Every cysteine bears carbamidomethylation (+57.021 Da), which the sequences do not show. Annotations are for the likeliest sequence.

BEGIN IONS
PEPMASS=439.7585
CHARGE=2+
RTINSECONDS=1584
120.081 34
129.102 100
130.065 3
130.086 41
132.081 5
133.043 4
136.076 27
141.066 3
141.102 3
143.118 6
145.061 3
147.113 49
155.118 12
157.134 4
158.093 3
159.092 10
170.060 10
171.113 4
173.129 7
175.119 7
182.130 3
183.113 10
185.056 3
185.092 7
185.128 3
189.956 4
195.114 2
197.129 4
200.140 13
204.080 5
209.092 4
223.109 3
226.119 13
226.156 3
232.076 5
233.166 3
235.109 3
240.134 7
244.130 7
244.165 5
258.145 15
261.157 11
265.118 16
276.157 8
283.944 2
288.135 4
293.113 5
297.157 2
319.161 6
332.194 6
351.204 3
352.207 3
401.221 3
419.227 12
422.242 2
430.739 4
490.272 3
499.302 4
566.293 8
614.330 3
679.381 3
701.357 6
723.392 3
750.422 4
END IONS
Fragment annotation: 120.081 -> imm. F, 129.102 -> y(1)-H2O, 130.086 -> y(1)-NH3, 147.113 -> y(1), 182.130 -> b(2)-H2O, 183.113 -> b(2)-NH3, 200.140 -> b(2), 244.130 -> y(2)-NH3, 261.157 -> y(2), 332.194 -> y(3), 401.221 -> y(4)-H2O, 419.227 -> y(4), 566.293 -> y(5), 679.381 -> y(6), 750.422 -> y(7)
ID: KAIFSANK (99%)
Formula: C40H67N11O11
Calculated mass: 877.5022 Da
Share of listed intensity explained: 53%
Observed mass: 877.502 Da

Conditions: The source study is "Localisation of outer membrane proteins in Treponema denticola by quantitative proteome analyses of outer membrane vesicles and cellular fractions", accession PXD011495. The sample was taken from Treponema denticola ATCC 35405. Sample details: strain: ATCC 35405. Proteolysis: trypsin. Which instrument and fragmentation? Q Exactive and HCD.